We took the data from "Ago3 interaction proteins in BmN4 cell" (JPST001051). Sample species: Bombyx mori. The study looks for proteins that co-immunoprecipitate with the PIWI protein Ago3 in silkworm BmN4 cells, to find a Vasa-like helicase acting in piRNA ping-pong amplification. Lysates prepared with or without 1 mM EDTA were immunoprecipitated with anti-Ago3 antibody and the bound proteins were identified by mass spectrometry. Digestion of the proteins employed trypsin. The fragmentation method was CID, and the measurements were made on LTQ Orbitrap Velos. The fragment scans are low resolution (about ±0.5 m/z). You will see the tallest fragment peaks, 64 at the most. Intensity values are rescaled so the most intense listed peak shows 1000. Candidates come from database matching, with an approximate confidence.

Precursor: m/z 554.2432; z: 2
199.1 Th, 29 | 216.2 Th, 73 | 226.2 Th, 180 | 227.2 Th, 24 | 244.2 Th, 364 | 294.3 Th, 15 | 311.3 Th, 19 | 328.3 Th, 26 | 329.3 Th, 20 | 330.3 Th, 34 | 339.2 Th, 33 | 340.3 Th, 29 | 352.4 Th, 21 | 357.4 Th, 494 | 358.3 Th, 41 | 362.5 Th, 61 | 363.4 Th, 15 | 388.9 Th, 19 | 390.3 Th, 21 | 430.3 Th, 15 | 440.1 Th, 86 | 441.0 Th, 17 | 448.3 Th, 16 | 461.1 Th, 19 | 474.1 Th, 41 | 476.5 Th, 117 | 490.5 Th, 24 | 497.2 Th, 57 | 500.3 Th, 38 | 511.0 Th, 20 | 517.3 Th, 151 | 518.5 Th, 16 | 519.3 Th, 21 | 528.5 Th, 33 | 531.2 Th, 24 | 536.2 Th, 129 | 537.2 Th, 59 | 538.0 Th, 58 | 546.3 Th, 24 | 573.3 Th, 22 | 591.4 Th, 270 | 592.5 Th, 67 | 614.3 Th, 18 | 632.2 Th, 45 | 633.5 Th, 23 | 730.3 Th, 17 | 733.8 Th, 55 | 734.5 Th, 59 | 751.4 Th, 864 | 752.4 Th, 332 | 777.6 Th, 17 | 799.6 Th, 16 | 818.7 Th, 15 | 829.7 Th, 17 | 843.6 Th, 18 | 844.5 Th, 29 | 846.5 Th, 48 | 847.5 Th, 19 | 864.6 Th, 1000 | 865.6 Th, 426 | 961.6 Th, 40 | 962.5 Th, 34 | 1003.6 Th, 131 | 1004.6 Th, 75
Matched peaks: 476.5 y4, 591.4 y5 +D, 751.4 y6 +C[+57.0215], 864.6 y7 +L, 244.2 b2 +NE, 357.4 b3 +L, 517.3 b4 +C[+57.0215], 632.2 b5 +D, 961.6 b8 +NNT, 573.3 y5-H2O, 734.5 y6-NH3, 846.5 y7-H2O, 226.2 b2-H2O, 339.2 b3-H2O, 500.3 b4-NH3, 216.2 a2, 358.3 b3 M+1, 592.5 y5 M+1, 752.4 y6 M+1, 865.6 y7 M+1
Peptide: NELC[+57.0215]DNNTK
P(correct): 0.99
Modifications: carbamidomethylation on C4
Calculated mass: 1106.4662 Da
Error: +5.1 ppm
Matched intensity: 76%
Bond coverage: 5 of 8
Stretches of unproven order: N1-E2, N6-T8